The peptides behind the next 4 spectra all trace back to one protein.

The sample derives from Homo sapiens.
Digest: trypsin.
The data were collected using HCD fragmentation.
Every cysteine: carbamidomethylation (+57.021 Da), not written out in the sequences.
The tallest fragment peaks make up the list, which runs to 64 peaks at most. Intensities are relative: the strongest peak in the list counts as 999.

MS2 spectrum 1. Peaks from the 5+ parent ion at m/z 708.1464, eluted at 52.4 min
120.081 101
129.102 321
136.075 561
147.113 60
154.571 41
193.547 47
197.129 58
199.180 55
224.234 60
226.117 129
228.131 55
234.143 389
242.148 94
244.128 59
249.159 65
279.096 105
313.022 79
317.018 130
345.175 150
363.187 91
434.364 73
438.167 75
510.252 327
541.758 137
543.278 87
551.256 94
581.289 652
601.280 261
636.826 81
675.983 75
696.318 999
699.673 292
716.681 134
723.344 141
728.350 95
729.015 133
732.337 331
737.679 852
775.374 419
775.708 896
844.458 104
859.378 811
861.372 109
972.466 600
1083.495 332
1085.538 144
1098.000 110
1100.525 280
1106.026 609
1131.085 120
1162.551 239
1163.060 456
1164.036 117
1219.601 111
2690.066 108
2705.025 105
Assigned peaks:
F immonium: 120.081
y1-H2O: 129.102
Y immonium: 136.075
y1: 147.113
b2-H2O: 226.117
int. NL: 228.131
y2: 234.143
int. QL: 242.148
b2: 244.128
int. YD: 279.096
a3: 345.175
y3: 363.187
y4: 510.252
y9-H2O++: 541.758
b9++: 543.278
y5: 581.289
b5: 601.280
b17+++: 675.983
y6: 696.318
b18+++: 699.673
b19+++: 737.679
b20+++: 775.374
b20+++ M+1: 775.708
y7: 859.378
b8: 972.466
y9-NH3: 1083.495
b9: 1085.538
y9: 1100.525
b19++: 1106.026
b20++: 1162.551
b20++ M+1: 1163.060
Peptide candidates: {"DKEEVKNEISVM(ox)NQLDHANLIQLYDAFESK": 0.99}

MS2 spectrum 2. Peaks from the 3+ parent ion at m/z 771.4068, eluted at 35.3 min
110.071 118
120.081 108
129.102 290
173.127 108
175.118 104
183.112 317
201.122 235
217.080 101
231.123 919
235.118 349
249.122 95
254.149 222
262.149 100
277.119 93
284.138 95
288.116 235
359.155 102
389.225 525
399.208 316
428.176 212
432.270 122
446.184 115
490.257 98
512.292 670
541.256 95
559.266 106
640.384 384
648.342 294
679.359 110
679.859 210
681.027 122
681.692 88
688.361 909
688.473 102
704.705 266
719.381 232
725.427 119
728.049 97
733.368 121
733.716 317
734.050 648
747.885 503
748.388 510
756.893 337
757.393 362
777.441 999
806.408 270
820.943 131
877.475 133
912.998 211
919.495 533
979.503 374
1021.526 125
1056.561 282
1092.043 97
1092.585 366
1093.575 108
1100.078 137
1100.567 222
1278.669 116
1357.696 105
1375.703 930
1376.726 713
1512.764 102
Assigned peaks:
H immonium: 110.071
a2: 173.127
y1: 175.118
b2-H2O: 183.112
b2: 201.122
int. SE: 217.080
int. HP: 235.118
b3-H2O: 254.149
y2: 262.149
int. PW: 284.138
int. ASE: 288.116
int. ASEA: 359.155
y6++: 389.225
y3: 399.208
y8++: 490.257
y4: 512.292
b6-H2O: 541.256
b6: 559.266
y5: 640.384
y11-H2O++: 679.359
y11-NH3++: 679.859
y17+++: 681.027
y11++: 688.361
y18+++: 704.705
y19+++: 733.716
y19+++ M+1: 734.050
y12-H2O++: 747.885
y12-NH3++: 748.388
y12++: 756.893
y12++ M+1: 757.393
y6: 777.441
y13++: 820.943
y14++: 877.475
y15++: 912.998
b9-H2O: 919.495
y8: 979.503
y18++: 1056.561
y9: 1092.585
y19++: 1100.078
y10: 1278.669
y11-H2O: 1357.696
y11: 1375.703
y12: 1512.764
Peptide candidates: {"ISASEALKHPWLSDHKLHSR": 0.99}

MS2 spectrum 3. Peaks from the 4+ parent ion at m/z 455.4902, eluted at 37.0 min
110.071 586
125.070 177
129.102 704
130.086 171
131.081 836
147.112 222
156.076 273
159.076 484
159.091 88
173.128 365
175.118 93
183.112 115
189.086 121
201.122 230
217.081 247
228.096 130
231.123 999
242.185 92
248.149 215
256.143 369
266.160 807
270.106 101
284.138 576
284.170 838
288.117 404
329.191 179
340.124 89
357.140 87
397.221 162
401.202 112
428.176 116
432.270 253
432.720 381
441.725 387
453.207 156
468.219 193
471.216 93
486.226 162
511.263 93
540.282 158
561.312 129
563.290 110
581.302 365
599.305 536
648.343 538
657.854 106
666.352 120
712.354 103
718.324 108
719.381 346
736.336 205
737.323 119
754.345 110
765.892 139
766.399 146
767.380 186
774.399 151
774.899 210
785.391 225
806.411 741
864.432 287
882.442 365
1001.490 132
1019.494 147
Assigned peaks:
H immonium: 110.071
y1-H2O: 129.102
y1-NH3: 130.086
y1: 147.112
W immonium: 159.091
a2: 173.128
b2-H2O: 183.112
b2: 201.122
y2-H2O: 266.160
int. ASE-H2O: 270.106
y2: 284.170
int. ASE: 288.117
int. SDH: 340.124
int. PWL: 397.221
int. SEAL: 401.202
y7-H2O++: 432.720
y7++: 441.725
int. LSDH: 453.207
y4-H2O: 468.219
y4: 486.226
y14+++: 540.282
y5-H2O: 581.302
y11-NH3++: 657.854
int. PWLSDH: 736.336
y6-H2O: 767.380
y13++: 774.399
y13++ M+1: 774.899
y6: 785.391
y7-H2O: 864.432
y7: 882.442
y8-H2O: 1001.490
y8: 1019.494
Peptide candidates: {"ISASEALKHPWLSDHK": 0.99}

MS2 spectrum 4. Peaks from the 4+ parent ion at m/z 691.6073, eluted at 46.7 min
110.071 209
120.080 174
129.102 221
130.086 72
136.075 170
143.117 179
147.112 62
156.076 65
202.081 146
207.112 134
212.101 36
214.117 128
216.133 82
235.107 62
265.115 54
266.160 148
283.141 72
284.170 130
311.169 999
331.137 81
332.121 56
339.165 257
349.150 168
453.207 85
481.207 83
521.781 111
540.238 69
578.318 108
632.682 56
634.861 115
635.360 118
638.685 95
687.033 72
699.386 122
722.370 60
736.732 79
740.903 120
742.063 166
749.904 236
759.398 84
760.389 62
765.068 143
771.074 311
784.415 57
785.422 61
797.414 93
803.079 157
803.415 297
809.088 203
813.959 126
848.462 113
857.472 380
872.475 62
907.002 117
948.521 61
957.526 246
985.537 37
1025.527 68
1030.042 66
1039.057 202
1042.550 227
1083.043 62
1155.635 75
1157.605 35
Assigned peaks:
H immonium: 110.071
F immonium: 120.080
y1-H2O: 129.102
y1-NH3: 130.086
Y immonium: 136.075
y1: 147.112
int. NS: 202.081
int. SF-CO: 207.112
a3: 212.101
int. VN: 214.117
int. SK: 216.133
int. SF: 235.107
int. YT: 265.115
y2-H2O: 266.160
y2: 284.170
a4: 311.169
int. NSF-H2O: 331.137
b4: 339.165
int. NSF: 349.150
b5: 453.207
y10++: 521.781
b6: 540.238
y11++: 578.318
y12++: 634.861
y12++ M+1: 635.360
y18+++: 638.685
y13++: 699.386
y14-H2O++: 740.903
y20+++: 742.063
y14++: 749.904
y21+++: 771.074
y22+++: 809.088
y15++: 813.959
y16-H2O++: 848.462
y16++: 857.472
y17++: 907.002
y18-H2O++: 948.521
y18++: 957.526
y10-NH3: 1025.527
y19++: 1039.057
y10: 1042.550
y11: 1155.635
Peptide candidates: {"(pyro)-QGAVNSFYTVSKTEILGGGRFGQVHK": 0.99}

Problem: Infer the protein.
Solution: Myosin light chain kinase family member 4 (MYLK4, Q86YV6).

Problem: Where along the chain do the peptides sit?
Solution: QGAVNSFYTVSKTEILGGGRFGQVHK (97-122), DKEEVKNEISVMNQLDHANLIQLYDAFESK (144-173), ISASEALKHPWLSDHK (350-365), ISASEALKHPWLSDHKLHSR (350-369).

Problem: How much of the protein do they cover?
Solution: 76 out of 388 residues (20%).